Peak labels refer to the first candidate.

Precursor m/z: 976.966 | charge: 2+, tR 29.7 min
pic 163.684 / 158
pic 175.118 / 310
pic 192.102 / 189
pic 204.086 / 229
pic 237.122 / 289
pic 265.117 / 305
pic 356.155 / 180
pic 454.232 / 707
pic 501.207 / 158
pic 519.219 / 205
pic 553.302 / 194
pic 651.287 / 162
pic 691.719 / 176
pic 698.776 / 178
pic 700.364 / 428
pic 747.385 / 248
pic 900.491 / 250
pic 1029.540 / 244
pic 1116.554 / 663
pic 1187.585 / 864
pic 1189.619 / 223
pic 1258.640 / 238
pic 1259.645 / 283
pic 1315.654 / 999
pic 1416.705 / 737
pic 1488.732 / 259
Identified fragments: [(454.232, "y_4"), (553.302, "y_5 +V"), (700.364, "y_6 +F"), (900.491, "y_8 +SL"), (1029.540, "y_9 +E"), (1116.554, "y_10 +S"), (1187.585, "y_11 +A"), (1258.640, "y_12 +A"), (1315.654, "y_13 +G"), (1416.705, "y_14 +T"), (265.117, "b_2 +YT"), (519.219, "b_6-H2O"), (237.122, "a_2"), (1259.645, "y_12 13C")]
What it could be:
* YTGGSATGAASESLFVSGYK | very high, 99%
Mods: none; Elemental formula: C86H129N21O31; Calculated mass: 1951.9163 Da; Cleavages seen: 11 of 19; Observed mass: 1951.917 Da; Order not fixed by the main ion series: Y1-T2, G3-A6, S13-L14, S17-K20

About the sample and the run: The sample was prepared from Nicotiana benthamiana. Sample details: material: leaf; treatment: biotin labelling; time: 30 min; extract: streptavidin enrichment of biotinylated proteins. The protease here was trypsin. Instrument: Q Exactive; fragmentation: HCD.